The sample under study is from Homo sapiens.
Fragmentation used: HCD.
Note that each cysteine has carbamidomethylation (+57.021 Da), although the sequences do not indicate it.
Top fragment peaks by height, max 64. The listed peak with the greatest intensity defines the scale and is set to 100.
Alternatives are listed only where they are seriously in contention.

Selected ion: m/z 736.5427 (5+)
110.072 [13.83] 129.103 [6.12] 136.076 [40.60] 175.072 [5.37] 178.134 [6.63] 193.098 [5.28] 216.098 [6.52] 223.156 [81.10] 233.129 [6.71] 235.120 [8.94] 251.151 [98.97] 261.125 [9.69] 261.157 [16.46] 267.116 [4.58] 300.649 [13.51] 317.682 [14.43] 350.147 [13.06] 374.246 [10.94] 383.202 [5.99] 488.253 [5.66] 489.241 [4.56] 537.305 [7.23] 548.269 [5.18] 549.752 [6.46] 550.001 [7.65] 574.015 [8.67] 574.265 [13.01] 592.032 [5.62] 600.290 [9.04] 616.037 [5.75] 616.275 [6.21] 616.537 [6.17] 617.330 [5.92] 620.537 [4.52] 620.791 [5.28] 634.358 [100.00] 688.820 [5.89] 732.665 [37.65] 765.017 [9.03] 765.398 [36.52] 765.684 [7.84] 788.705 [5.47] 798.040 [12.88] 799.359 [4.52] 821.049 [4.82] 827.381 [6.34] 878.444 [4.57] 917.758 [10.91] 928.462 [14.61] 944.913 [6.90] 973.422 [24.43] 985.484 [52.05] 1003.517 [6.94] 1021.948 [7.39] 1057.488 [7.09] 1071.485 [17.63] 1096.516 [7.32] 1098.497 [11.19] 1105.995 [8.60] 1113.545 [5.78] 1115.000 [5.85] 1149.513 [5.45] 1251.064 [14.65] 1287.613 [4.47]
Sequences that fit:
  HIPHDPVALEEHFRDDDDGPVSSQGYMPYLNK | very likely, 90%
Mods: none
Calculated mass: 3677.6845 Da
Cleavages seen: 12 of 31
Neutral mass: 3677.677 Da
Order not shown by the fragments: H1-I2, P3-D5, P6-G19, Y29-L30, N31-K32
Ion assignments: 634.358 (y5), 251.151 (b2), 223.156 (a2), 985.484 (y8), 136.076 (Y immonium), 732.665 (b19³⁺), 765.398 (y6), 261.157 (y2), 928.462 (y7), 317.682 (y5²⁺), 110.072 (H immonium), 300.649 (b5²⁺), 350.147 (internal PHD), 798.040 (b21³⁺), 1098.497 (b19²⁺), 917.758 (b25³⁺), 261.125 (internal PY), 600.290 (b5), 765.017 (b20³⁺), 235.120 (internal PH), 1096.516 (y9-NH3), 537.305 (y4), 233.129 (internal PY-CO), 216.098 (internal SQ), 129.103 (y1-H2O), 383.202 (y6²⁺), 617.330 (y5-NH3), 1113.545 (y9), 488.253 (internal PYLN), 175.072 (internal SS), 1287.613 (y11)